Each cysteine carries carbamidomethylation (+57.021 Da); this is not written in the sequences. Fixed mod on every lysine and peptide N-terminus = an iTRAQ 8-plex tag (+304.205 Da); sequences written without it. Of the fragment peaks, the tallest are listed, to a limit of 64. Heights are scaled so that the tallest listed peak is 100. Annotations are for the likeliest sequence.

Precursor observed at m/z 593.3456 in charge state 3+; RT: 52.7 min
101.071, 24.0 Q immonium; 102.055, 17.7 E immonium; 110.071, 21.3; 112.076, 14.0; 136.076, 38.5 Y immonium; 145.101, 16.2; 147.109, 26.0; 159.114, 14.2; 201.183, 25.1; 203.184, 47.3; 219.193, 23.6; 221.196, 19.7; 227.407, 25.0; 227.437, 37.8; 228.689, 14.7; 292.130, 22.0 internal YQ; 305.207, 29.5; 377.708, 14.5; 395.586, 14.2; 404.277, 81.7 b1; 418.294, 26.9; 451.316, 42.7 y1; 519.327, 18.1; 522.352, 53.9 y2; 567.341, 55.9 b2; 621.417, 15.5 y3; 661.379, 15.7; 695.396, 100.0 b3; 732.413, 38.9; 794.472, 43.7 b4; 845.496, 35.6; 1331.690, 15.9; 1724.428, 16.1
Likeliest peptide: VYQVFESVAK
Chance of being right: 0.99
Modifications: only the fixed ones; Calculated mass: 1777.0235 Da; Mass error: -4.8 ppm; Share of listed intensity explained: 49%; Bond coverage: 7 of 9; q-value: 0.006; Species: Capra hircus; Precursor neutral mass: 1777.015 Da

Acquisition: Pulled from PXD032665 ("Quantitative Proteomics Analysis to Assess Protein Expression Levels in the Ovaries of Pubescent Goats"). The sample is from Capra hircus. Experimental condition: strain: Anhui white goat; material: ovary; itraq mix: prepubertal and pubertal ovaries. Enzymatic digestion was performed using trypsin. The mass spectrometer used for acquisition was Q Exactive HF.